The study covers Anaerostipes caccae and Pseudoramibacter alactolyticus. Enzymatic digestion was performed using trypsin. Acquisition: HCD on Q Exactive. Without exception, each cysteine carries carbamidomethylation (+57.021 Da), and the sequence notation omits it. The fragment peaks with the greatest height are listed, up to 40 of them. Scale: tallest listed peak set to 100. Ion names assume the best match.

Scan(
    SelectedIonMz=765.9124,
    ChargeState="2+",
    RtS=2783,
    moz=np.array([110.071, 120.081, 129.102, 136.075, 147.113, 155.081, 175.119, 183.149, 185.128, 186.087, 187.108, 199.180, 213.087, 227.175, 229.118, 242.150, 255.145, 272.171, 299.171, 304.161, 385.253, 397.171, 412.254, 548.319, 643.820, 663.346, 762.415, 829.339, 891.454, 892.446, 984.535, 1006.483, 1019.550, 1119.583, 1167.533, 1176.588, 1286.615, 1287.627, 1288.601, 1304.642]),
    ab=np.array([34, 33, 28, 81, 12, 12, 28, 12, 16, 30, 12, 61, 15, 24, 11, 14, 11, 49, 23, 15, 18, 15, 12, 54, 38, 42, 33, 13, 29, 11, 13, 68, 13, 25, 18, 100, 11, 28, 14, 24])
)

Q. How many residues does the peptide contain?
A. A total of 13 residues.

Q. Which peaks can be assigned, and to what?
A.
m/z 136.075: imm Y
m/z 175.119: y1
m/z 186.087: QG internal
m/z 199.180: a2
m/z 227.175: b2
m/z 229.118: LD internal
m/z 242.150: LQ internal
m/z 255.145: y2-NH3
m/z 272.171: y2
m/z 299.171: LQG internal
m/z 385.253: y3
m/z 412.254: b4
m/z 548.319: y4
m/z 643.820: y11-H2O^2
m/z 663.346: y5
m/z 762.415: y6
m/z 891.454: y7
m/z 1006.483: y8
m/z 1176.588: y10
m/z 1287.627: y11-NH3
m/z 1304.642: y11

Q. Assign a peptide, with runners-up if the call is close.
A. LLQGLDEVDYLPR - firm

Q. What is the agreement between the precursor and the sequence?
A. The computed m/z is 765.9118; the error is therefore +0.8 ppm.

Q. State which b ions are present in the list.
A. b2 and b4.

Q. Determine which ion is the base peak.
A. The peak at m/z 1176.588 is y10: the last 10 residues (GLDEVDYLPR), charge 1+.

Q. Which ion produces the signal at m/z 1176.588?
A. Peak at m/z 1176.588, assigned y10: the last 10 residues (GLDEVDYLPR), charge 1+.